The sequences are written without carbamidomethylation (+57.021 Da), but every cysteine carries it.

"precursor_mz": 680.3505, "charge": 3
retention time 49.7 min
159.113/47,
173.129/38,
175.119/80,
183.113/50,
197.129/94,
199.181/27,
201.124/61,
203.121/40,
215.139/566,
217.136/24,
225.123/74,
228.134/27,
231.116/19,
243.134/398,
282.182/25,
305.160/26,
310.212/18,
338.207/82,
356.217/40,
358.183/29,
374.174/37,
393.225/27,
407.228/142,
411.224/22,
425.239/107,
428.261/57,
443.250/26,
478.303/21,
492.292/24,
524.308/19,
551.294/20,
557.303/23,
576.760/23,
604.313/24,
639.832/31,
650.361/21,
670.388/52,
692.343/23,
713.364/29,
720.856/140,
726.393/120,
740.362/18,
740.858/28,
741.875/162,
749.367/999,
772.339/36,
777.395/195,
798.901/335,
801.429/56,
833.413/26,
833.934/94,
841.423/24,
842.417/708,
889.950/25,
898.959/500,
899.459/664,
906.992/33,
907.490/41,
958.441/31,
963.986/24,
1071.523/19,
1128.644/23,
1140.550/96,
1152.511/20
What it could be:
1) EILSVGGSRPAMDSFVAFR, confident
Elemental formula: C90H143N25O27S; Explained intensity: 77%; Bonds covered: 12 of 18; Observed mass: 2038.030 Da
Matched peaks: [(173.129, "int LS-CO"), (175.119, "y1"), (183.113, "int LS-H2O"), (201.124, "int LS"), (215.139, "a2"), (225.123, "b2-H2O"), (243.134, "b2"), (305.160, "y2-NH3"), (338.207, "b3-H2O"), (356.217, "b3"), (358.183, "int GGSR"), (393.225, "y3"), (425.239, "b4-H2O"), (443.250, "b4"), (492.292, "y4"), (524.308, "b5-H2O"), (692.343, "y12++"), (720.856, "y13++"), (726.393, "y6"), (740.362, "y14-H2O++"), (740.858, "y14-NH3++"), (749.367, "y14++"), (798.901, "y15++"), (833.413, "y16-H2O++"), (841.423, "y7"), (842.417, "y16++"), (889.950, "y17-H2O++"), (898.959, "y17++"), (899.459, "y17++ iso1"), (1140.550, "y10")]

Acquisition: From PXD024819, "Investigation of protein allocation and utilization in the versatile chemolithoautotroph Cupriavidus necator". The sample derives from Cupriavidus necator H16. Experimental condition: strain: H16 (DSM 428); genome: GCA_000009285.2; material: whole cells; setting: chemostat steady state; medium: minimal medium, ammonium limitation (fructose carbon source); dilution rate: 0.20 per hour. Digestion of the proteins employed trypsin. Acquisition: HCD on Q Exactive HF.